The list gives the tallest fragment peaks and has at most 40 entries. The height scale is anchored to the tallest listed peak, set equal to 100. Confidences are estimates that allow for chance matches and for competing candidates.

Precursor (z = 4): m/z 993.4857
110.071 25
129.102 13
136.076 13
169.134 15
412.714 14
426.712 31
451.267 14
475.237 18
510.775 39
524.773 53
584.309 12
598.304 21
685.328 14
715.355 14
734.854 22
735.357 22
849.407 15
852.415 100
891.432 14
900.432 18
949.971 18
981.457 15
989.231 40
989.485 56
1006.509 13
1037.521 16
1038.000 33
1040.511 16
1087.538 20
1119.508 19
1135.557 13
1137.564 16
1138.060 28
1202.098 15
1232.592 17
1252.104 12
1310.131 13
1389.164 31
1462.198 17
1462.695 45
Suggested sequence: MIERGQHPVFGTDTQTVLEEIGYHLDEAHTDLYR
Certainty: very likely
Other contenders: none
Molecular formula: C174H264N48O57S
Calculated mass: 3969.8956 Da
Share of listed intensity explained: 67%
Backbone bonds with an ion: 11 of 33
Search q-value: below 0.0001
Protein: Glutamine amidotransferase class-II (Amuc_0458, B2UNI4)
Position in protein: 167-200
Taxon: Akkermansia muciniphila
Ion assignments: immonium H 110.07; immonium Y 136.08; b7++ 426.71; y3+ 451.27; b8++ 475.24; b9++ 524.77; b10++ 598.30; y11++ 685.33; b6+ 715.36; b13++ 734.85; b13++ isotope 735.36; b15++ 849.41; b7+ 852.42; precursor-NH3++++ 989.23; precursor-NH3++++ isotope 989.49; y27+++ 1040.51; y9+ 1119.51; y19++ 1137.56; y19++ isotope 1138.06; y10+ 1232.59; y21++ 1252.10; y25++ 1462.20; y25++ isotope 1462.70

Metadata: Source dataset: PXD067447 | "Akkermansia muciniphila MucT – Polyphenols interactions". In terms of species, the sample is from Akkermansia muciniphila ATCC BAA-835. Experimental condition: strain: MucT (ATCC BAA-835); material: cells; medium: basal medium; treatment: vehicle control; time: 12 h. The digestion used trypsin. Acquisition: HCD on Orbitrap Exploris 480.